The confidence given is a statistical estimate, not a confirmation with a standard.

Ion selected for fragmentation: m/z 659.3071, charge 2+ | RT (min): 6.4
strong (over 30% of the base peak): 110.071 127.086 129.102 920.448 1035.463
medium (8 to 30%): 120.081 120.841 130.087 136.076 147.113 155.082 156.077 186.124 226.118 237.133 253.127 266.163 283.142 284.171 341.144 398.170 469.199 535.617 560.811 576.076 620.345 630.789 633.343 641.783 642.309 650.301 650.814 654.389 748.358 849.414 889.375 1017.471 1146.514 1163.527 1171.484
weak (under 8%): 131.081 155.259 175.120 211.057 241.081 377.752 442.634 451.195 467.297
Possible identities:
1. GPQN(+0.98)ATDSYVHK (confidence 99%)
Modified residues: deamidation on N4
Chemical formula: C56H84N16O21
Calculated monoisotopic mass: 1316.5997 Da
Taxon: Homo sapiens
Residues whose order the peaks leave open: S8-V10
Fragment annotation: {"147.113": "y1", "284.171": "y2", "633.343": "y5", "748.358": "y6", "849.414": "y7", "920.448": "y8", "1035.463": "y9", "1163.527": "y10", "630.789": "y11++", "155.082": "b2", "283.142": "b3", "398.170": "b4", "469.199": "b5", "1171.484": "b11", "129.102": "y1-H2O", "130.087": "y1-NH3", "266.163": "y2-H2O", "1017.471": "y9-H2O", "1146.514": "y10-NH3", "451.195": "b5-H2O", "127.086": "a2", "650.301": "precursor-H2O++", "226.118": "int. PQ", "237.133": "int. VH", "341.144": "int. PQN(+0.98)", "110.071": "immonium H", "136.076": "immonium Y"}

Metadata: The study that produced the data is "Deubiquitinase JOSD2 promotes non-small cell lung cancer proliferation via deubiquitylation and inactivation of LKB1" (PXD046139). Sample species: Homo sapiens. Recorded for this sample: material: cell lysate affinity pull-down. Protein digestion was performed with trypsin. The mass spectrometer used was Q Exactive Plus, with HCD as the fragmentation method.